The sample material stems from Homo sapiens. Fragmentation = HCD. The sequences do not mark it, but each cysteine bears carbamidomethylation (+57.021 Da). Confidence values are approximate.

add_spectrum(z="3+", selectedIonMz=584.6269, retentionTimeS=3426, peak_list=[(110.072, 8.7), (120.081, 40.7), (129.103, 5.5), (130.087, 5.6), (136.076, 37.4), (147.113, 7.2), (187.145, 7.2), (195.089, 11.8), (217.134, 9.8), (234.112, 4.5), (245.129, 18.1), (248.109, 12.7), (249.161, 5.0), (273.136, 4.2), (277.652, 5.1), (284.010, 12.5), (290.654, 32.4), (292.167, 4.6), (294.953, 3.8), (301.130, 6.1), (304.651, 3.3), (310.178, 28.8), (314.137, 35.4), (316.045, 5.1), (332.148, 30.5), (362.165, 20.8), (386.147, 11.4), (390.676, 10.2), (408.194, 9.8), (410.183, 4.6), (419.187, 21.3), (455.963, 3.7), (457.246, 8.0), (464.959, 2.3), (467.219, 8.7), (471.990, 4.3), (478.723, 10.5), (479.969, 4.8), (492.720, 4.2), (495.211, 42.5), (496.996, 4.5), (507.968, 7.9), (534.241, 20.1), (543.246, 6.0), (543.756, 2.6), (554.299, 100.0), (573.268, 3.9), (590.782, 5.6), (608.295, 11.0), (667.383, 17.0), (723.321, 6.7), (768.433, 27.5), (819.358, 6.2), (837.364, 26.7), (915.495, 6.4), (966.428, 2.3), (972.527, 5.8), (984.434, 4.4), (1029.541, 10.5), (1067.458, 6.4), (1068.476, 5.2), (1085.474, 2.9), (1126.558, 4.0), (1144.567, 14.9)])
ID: HGHYIDGGFTLPFYK (prob. 99%)
Elemental formula: C85H114N20O21; Bonds covered: 13 of 14; From protein: E3 ubiquitin-protein ligase SMURF2 (SMURF2, Q9HAU4); Residues: 496-510; Precursor neutral mass: 1750.859 Da
Labelled peaks: 110.072 = immonium H, 120.081 = immonium F, 129.103 = y1-18, 130.087 = y1-17, 136.076 = immonium Y, 147.113 = y1, 195.089 = b2, 217.134 = internal PF-28, 245.129 = internal PF, 248.109 = b4^2, 273.136 = internal HY-28, 277.652 = y4^2, 292.167 = y2-18, 301.130 = internal HY, 304.651 = b5^2, 310.178 = y2, 314.137 = b3-18, 332.148 = b3, 362.165 = b6^2, 390.676 = b7^2, 408.194 = internal PFY, 410.183 = b8-18^2, 419.187 = b8^2, 457.246 = y3, 467.219 = a4, 492.720 = b9^2, 495.211 = b4, 534.241 = b10-18^2, 543.246 = b10^2, 554.299 = y4, 590.782 = b11-18^2, 608.295 = b5, 667.383 = y5, 723.321 = b6, 768.433 = y6, 819.358 = b8-18, 837.364 = b8, 915.495 = y7, 966.428 = b9-18, 972.527 = y8, 984.434 = b9, 1029.541 = y9, 1085.474 = b10, 1126.558 = y10-18, 1144.567 = y10